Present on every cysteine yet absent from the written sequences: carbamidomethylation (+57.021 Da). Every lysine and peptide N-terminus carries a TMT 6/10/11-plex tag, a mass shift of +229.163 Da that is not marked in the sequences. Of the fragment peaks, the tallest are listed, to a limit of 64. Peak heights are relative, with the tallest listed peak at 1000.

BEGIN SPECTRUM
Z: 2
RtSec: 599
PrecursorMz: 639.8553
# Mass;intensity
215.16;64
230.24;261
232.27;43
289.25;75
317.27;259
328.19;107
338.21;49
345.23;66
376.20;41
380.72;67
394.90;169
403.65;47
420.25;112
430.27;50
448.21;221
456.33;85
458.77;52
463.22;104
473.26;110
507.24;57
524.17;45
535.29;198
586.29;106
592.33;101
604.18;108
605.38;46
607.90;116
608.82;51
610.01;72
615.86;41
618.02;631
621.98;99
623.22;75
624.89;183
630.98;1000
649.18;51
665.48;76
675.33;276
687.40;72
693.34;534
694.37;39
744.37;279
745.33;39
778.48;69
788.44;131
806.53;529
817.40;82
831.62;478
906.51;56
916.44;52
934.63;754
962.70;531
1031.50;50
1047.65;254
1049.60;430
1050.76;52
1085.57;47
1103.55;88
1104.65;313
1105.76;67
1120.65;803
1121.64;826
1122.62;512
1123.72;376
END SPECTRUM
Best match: SMSGTIQLGR (0.99)
Modifications: only the fixed ones; Matched intensity: 56%; Cleavages seen: 9 of 9; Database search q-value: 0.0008; From protein: Vesicle transport protein SEC20 (BNIP1, Q12981); Protein positions: 179-188; Species: Homo sapiens; Precursor neutral mass: 1277.696 Da; Residues the ladder does not order: none
Fragment matches: 215.16 -> y2-NH3; 232.27 -> y2; 289.25 -> a1; 317.27 -> b1; 328.19 -> y3-NH3; 345.23 -> y3; 420.25 -> a2; 430.27 -> b2-H2O; 448.21 -> b2; 456.33 -> y4-NH3; 473.26 -> y4; 507.24 -> a3; 535.29 -> b3; 586.29 -> y5; 592.33 -> b4; 630.98 -> prec-H2O^2; 665.48 -> a5; 675.33 -> b5-H2O; 687.40 -> y6; 693.34 -> b5; 694.37 -> b5+i; 744.37 -> y7; 745.33 -> y7+i; 778.48 -> a6; 788.44 -> b6-H2O; 806.53 -> b6; 831.62 -> y8; 906.51 -> a7; 916.44 -> b7-H2O; 934.63 -> b7; 962.70 -> y9; 1047.65 -> b8; 1104.65 -> b9; 1105.76 -> b9+i

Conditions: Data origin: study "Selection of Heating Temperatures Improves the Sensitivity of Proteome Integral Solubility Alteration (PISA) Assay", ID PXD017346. The sample was sourced from Homo sapiens. Sample conditions: material: cell line lysate. Digestion of the proteins employed trypsin. Fragment spectra were generated by CID and measured on Orbitrap Fusion. Expect fragment mass errors of up to 0.5 m/z.